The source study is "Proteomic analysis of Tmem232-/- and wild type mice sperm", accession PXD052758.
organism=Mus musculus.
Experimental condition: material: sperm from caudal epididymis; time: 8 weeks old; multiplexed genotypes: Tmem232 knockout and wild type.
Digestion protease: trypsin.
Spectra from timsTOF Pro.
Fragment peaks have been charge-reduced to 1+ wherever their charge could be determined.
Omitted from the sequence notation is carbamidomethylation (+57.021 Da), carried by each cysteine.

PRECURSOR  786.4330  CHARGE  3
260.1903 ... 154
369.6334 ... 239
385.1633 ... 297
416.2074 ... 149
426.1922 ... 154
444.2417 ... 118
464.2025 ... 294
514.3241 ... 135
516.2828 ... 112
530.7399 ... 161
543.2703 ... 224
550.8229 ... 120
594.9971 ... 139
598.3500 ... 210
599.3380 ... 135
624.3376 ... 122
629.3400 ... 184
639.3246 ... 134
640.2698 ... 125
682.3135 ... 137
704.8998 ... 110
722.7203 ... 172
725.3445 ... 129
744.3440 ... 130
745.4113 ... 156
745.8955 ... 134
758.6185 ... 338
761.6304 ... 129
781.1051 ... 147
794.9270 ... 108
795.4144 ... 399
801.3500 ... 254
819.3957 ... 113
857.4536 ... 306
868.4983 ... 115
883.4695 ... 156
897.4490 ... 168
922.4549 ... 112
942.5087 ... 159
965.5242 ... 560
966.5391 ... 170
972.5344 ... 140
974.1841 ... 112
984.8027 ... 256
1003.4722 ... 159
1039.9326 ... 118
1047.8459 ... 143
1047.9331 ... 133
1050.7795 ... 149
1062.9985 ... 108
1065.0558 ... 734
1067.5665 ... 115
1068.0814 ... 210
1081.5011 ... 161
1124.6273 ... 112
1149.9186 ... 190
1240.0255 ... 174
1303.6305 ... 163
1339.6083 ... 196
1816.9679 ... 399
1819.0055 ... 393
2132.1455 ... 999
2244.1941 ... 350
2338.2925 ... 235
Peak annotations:
mz,ion
857.4536,y(7)
598.3500,y(10)^2+ +PKL
745.4113,y(12)^2+ +MY
794.9270,y(13)^2+ +V
2244.1941,y(19)
868.4983,b(8)
639.3246,b(6)-NH3
Likeliest peptide: ILSDLNLVMYPKLGYVIYSR
Chance of being right: 90%
Elemental formula: C111H177N25O29S; Calculated mass: 2356.2865 Da; Bond coverage: 5 of 19; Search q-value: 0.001; Protein: F-actin-capping protein subunit alpha-3 (Capza3, P70190); Protein positions: 272-291; Precursor neutral mass: 2356.277 Da; Order not shown by the fragments: L2-L7, M9-Y10, P11-L13, G14-R20